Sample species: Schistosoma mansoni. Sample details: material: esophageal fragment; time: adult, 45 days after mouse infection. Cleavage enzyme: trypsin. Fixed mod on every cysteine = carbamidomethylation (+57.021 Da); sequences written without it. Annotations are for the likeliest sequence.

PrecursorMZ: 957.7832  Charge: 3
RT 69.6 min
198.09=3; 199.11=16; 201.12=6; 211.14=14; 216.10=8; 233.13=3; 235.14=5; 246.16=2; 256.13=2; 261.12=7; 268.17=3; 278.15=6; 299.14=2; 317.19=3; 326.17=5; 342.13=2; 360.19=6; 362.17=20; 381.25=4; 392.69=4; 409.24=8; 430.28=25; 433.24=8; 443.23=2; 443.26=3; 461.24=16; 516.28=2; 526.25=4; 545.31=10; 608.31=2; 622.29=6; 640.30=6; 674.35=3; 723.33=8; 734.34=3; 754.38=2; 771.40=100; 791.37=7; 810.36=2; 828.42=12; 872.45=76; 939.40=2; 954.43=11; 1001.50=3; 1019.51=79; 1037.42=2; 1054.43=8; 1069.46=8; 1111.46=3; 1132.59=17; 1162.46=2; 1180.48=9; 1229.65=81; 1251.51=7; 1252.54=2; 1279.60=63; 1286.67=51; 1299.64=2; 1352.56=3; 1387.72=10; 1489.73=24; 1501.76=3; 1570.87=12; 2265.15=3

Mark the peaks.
{"771.40": "y7", "1229.65": "y11", "1019.51": "y9", "872.45": "y8", "1286.67": "y12", "430.28": "y4", "362.17": "b3", "1132.59": "y10", "461.24": "b4", "199.11": "b2", "211.14": "internal PL", "828.42": "y16-H2O^2", "545.31": "y5", "1387.72": "y13", "1180.48": "b11-H2O", "723.33": "b6", "216.10": "internal TN", "1054.43": "b9", "433.24": "a4", "1251.51": "b12-H2O", "261.12": "internal PY", "360.19": "internal PYV", "622.29": "internal PYVFD", "526.25": "internal PEDLA", "317.19": "y3", "1001.50": "y9-H2O", "233.13": "internal PY-CO", "1501.76": "y14", "1352.56": "b13-H2O", "268.17": "internal GPL", "1111.46": "b10", "674.35": "y6", "198.09": "internal TN-H2O", "608.31": "b5", "256.13": "internal TGP", "246.16": "y2", "810.36": "b7", "342.13": "internal PED", "939.40": "b8", "754.38": "y7-NH3", "443.23": "b4-H2O"}

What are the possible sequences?
TPYVFDSEDGSATNTGPLFTPEDLAAR (prob. 99%)
Likely also present: DIPTPIPIDYGPEEGFR/2 at m/z 958.48, with b3 326.17, y6 734.34, y7 791.37, y8 954.43, y9 1069.46, y11 1279.60, y13 1489.73